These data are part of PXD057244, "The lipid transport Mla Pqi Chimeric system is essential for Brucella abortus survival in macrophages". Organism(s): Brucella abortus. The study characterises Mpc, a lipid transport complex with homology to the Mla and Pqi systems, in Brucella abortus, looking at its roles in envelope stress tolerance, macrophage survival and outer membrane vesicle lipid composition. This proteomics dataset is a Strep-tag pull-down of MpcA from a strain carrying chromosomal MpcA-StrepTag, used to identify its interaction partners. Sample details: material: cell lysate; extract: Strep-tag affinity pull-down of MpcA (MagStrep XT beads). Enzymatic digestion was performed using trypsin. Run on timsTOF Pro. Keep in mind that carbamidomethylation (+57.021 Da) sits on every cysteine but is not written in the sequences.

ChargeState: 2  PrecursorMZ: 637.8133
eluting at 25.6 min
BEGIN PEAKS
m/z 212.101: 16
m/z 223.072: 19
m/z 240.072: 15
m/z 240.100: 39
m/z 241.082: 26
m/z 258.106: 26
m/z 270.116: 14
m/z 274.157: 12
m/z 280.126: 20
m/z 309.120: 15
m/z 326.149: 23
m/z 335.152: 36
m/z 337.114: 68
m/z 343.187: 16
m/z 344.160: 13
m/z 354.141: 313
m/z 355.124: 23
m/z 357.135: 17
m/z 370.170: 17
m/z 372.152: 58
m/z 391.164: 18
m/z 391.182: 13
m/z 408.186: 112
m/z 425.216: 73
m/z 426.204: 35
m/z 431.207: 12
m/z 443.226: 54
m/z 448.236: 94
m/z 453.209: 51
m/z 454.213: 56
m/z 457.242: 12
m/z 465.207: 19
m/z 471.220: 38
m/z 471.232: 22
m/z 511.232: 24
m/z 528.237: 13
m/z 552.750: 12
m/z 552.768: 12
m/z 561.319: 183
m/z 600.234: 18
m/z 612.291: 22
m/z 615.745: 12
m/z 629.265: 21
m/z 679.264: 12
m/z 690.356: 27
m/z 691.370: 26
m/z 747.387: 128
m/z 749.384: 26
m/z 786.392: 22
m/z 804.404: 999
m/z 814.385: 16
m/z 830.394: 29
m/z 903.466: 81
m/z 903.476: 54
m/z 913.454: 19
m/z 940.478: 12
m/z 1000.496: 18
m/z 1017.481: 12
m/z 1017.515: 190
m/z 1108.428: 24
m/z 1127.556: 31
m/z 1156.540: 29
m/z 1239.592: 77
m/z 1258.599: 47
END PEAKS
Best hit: EQNVGGELLCR (near certain)
Modifications: only the fixed ones
Chemical formula: C51H87N17O19S
Calculated mass: 1273.6085 Da
Error: +2.8 ppm
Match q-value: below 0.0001
Protein: Small ribosomal subunit protein uS8 (rpsH, Q57CS2)
Species: Brucella abortus
Fragment matches: 335.15 y_2 | 448.24 y_3 | 561.32 y_4 | 690.36 y_5 | 747.39 y_6 | 804.40 y_7 | 903.48 y_8 | 1017.52 y_9 | 258.11 b_2 | 372.15 b_3 | 471.22 b_4 | 528.24 b_5 | 940.48 b_9 | 431.21 y_3-NH3 | 786.39 y_7-H2O | 1000.50 y_9-NH3 | 1127.56 y_10-H2O | 240.10 b_2-H2O | 241.08 b_2-NH3 | 354.14 b_3-H2O | 355.12 b_3-NH3 | 453.21 b_4-H2O | 344.16 a_3 | 443.23 a_4